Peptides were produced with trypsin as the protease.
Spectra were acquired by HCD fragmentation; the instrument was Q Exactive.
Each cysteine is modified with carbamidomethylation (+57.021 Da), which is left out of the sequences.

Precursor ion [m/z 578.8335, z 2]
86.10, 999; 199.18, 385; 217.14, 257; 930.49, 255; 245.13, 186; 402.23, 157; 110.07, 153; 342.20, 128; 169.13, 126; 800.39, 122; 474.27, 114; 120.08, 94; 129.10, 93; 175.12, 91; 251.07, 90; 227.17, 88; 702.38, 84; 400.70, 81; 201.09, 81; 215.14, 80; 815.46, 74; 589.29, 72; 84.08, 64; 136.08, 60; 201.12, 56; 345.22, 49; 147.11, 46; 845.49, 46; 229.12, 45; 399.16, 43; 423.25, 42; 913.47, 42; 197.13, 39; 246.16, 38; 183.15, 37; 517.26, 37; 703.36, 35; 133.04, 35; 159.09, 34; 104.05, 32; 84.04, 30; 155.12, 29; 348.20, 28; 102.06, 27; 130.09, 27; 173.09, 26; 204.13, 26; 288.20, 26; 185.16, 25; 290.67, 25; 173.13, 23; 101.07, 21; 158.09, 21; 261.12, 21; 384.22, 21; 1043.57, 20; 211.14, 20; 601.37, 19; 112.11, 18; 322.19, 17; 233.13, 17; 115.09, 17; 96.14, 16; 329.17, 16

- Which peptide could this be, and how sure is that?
  LIDLLDEGIR (almost certain, 99%)

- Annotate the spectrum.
  175.12,y1 +R
288.20,y2 +I
345.22,y3 +G
474.27,y4 +E
589.29,y5 +D
702.38,y6 +L
815.46,y7 +L
930.49,y8 +D
1043.57,y9 +I
227.17,b2 +LI
342.20,b3 +D
158.09,y1-NH3
199.18,a2
201.12,int ID-CO
229.12,int ID
84.04,E-H2O immonium
86.10,L/I immonium
102.06,E immonium

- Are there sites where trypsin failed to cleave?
  It has none.

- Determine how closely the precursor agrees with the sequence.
  Against the calculated m/z of 578.8322, the error is +2.2 ppm.

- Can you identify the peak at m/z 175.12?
  m/z 175.12 is y1: the last residue (R), charge 1+.